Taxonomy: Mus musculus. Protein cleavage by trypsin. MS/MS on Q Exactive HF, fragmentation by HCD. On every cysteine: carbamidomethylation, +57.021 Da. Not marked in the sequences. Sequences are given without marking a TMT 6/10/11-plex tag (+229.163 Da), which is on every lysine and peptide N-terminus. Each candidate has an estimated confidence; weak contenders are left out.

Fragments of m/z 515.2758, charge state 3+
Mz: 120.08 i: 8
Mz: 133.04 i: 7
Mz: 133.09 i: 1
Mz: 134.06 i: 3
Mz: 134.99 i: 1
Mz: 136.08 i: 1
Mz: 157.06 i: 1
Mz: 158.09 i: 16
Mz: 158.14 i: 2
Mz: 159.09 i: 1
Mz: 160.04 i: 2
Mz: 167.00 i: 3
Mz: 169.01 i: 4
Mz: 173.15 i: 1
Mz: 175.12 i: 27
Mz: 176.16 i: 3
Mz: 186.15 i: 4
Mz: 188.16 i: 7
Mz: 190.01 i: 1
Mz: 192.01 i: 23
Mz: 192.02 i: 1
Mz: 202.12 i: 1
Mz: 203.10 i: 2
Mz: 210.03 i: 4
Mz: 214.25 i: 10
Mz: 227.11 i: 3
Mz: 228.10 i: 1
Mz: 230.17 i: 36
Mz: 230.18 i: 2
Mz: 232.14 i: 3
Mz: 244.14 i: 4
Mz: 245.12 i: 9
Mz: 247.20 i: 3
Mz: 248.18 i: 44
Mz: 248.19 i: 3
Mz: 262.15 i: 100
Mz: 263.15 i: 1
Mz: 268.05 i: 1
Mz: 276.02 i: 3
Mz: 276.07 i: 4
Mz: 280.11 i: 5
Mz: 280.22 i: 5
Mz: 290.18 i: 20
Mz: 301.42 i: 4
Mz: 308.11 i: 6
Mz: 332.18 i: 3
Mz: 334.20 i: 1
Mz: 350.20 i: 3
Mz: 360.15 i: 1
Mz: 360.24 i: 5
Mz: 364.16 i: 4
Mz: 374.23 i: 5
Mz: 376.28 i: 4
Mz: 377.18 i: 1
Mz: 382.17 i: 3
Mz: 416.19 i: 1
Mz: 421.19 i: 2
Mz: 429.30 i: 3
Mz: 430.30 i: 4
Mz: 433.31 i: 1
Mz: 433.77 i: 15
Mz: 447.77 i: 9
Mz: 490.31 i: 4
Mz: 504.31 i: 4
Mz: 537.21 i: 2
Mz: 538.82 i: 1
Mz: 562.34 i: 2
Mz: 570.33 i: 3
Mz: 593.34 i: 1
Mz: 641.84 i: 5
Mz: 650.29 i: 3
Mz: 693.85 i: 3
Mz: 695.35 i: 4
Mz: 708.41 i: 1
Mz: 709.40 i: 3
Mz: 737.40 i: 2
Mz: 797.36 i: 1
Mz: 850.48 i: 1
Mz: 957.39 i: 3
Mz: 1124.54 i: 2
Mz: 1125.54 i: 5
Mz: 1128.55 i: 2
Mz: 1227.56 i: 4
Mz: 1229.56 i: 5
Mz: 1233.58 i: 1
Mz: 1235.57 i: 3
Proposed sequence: KCFICDSR (possible); KCFLCDSR (possible)
These differ only by I and L, which have the same mass.
Interpreted peaks (best match): imm. F = 120.08; imm. C(cam) = 133.04; y1-NH3 = 158.09; y1 = 175.12; whole tag = 230.17; y2-H2O = 244.14; y2-NH3 = 245.12; y2 = 262.15; y3-NH3 = 360.15; b2++ = 374.23; y3 = 377.18; CFI internal = 421.19; b3++ = 447.77; b4++ = 504.31; y4 = 537.21; b6++ = 641.84; y5 = 650.29; y6 = 797.36; y7 = 957.39